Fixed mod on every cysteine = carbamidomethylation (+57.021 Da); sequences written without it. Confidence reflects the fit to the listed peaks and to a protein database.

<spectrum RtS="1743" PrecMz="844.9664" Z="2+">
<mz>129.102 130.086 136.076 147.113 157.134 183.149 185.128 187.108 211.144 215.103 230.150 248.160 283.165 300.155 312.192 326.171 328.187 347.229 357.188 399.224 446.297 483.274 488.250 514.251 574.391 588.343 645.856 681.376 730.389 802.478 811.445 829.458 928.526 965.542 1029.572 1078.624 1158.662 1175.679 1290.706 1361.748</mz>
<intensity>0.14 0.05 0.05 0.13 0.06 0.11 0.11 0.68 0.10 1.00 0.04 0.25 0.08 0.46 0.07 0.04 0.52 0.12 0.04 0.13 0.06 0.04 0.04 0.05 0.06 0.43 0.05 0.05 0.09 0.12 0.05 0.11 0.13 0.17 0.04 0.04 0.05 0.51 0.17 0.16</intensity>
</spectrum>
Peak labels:
y1-H2O	129.102
y1-NH3	130.086
Y immonium	136.076
y1	147.113
LA-CO internal	157.134
PL-CO internal	183.149
LA internal	185.128
a2	187.108
PL internal	211.144
b2	215.103
y2-H2O	230.150
y2	248.160
LAD internal	300.155
DPL internal	326.171
b3	328.187
y3	347.229
NNK internal	357.188
b4	399.224
y4	446.297
y8^2	483.274
PLYN internal	488.250
b5	514.251
y5	574.391
y10^2	588.343
y11^2	645.856
y12^2	681.376
PLYNNK internal	730.389
y7	802.478
y8	965.542
y9	1078.624
y10-NH3	1158.662
y10	1175.679
y11	1290.706
y12	1361.748
Candidate peptides:
1. DVLADPLYNNKVVTK (confidence 0.99)
Modified residues: none | Chemical formula: C76H125N19O24 | Monoisotopic mass: 1687.9145 Da | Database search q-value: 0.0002 | Species: Roseburia intestinalis | Observed mass: 1687.918 Da

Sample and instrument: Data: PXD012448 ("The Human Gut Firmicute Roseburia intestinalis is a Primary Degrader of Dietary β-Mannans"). The specimen is from Roseburia intestinalis L1-82. Sample conditions: strain: L1-82; genome: PRJNA30005; medium: YCFA with 0.5% acetylated galactoglucomannan; time: mid-exponential phase. The proteins underwent trypsin digestion. MS instrument: Q Exactive | fragmentation: HCD.